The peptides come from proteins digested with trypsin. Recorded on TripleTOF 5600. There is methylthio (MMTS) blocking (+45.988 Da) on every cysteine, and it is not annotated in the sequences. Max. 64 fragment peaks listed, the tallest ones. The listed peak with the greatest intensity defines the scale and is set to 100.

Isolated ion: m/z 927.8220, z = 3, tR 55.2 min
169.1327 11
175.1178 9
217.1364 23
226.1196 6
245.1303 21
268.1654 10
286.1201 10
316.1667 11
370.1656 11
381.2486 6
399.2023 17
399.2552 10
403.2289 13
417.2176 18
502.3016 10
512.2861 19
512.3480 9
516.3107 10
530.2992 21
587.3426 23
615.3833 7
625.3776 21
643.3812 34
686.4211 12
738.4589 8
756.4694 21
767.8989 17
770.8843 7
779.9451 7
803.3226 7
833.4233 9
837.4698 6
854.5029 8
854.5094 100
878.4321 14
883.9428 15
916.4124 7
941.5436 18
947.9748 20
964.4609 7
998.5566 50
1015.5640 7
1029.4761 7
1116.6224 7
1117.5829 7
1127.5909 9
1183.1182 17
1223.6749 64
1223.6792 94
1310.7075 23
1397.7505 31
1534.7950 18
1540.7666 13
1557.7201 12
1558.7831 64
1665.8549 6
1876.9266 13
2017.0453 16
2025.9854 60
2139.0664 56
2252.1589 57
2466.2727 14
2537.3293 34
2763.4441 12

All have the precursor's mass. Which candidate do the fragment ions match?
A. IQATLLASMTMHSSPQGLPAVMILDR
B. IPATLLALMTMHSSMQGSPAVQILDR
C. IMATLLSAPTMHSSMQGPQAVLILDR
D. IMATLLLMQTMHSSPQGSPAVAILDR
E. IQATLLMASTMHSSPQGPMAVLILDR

Answer: D
Counting the matched b and y ions gives 3 for A, 4 for B, 13 for C, 33 for D and 3 for E.

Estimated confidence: almost certain, 99%
Peaks accounted for:
ion	m/z
y1	175.1178
a2	217.1364
PQ internal	226.1196
b2	245.1303
PAV internal	268.1654
b3	316.1667
SPQG internal	370.1656
b4-H2O	399.2023
ATLL internal	399.2552
y3	403.2289
b4	417.2176
a5	502.3016
b5-H2O	512.2861
y4	516.3107
b5	530.2992
y5	587.3426
a6	615.3833
b6-H2O	625.3776
b6	643.3812
y6	686.4211
b7-H2O	738.4589
b7	756.4694
y15++	767.8989
b14-H2O++	770.8843
y16++	833.4233
y8-NH3	837.4698
y8	854.5094
y17++	883.9428
y9	941.5436
y18++	947.9748
b18++	964.4609
y10	998.5566
b9	1015.5640
b10	1116.6224
y21-H2O++	1117.5829
y22++	1183.1182
y12	1223.6749
y13	1310.7075
y14	1397.7505
y15	1534.7950
b14-H2O	1540.7666
b14	1558.7831
y16	1665.8549
y18-H2O	1876.9266
y19	2025.9854
y20	2139.0664
y21	2252.1589
y23	2466.2727
y24	2537.3293